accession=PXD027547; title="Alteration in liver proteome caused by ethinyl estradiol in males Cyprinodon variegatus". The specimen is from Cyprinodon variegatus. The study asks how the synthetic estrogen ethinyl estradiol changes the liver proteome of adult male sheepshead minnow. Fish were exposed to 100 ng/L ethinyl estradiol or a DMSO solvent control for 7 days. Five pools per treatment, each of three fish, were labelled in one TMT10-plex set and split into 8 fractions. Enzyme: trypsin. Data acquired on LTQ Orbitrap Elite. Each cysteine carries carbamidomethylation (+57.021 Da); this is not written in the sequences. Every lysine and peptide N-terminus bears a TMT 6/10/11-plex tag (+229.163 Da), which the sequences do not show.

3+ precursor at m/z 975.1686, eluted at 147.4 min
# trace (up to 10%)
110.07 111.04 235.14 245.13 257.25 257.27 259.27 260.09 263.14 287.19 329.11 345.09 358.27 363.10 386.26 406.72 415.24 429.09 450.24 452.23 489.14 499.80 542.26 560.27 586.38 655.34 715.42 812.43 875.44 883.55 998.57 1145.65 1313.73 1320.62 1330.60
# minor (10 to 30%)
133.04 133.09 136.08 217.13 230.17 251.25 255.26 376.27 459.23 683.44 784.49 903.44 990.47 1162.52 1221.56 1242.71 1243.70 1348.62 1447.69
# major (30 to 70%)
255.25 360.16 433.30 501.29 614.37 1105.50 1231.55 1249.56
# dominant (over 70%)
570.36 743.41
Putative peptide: GVDIECSDGSVVYAPFDVTLHGK - 99%
Elemental formula: C124[13C]8H205N29[15N]2O41S; Precursor mass error: +0.0 ppm; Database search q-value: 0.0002; Neutral mass: 2922.484 Da
Assigned peaks: 376.27: y1, 433.30: y2, 570.36: y3, 683.44: y4, 784.49: y5, 883.55: y6, 998.57: y7, 499.80: y7(2+), 1145.65: y8, 1242.71: y9, 1313.73: y10, 287.19: b1, 386.26: b2, 501.29: b3, 614.37: b4, 743.41: b5, 903.44: b6, 990.47: b7, 1105.50: b8, 1162.52: b9, 1249.56: b10, 1348.62: b11, 1447.69: b12, 1231.55: b10-18, 1330.60: b11-18, 358.27: a2, 586.38: a4, 715.42: a5, 875.44: a6, 1221.56: a10, 217.13: int PF-28, 235.14: int VY-28, 245.13: int PF, 260.09: int SDG, 263.14: int VY, 345.09: int CSD-18, 360.16: int PFD, 363.10: int CSD, 459.23: int PFDV, 560.27: int PFDVT, 110.07: imm H, 133.04: imm C(cam), 136.08: imm Y, 230.17: whole tag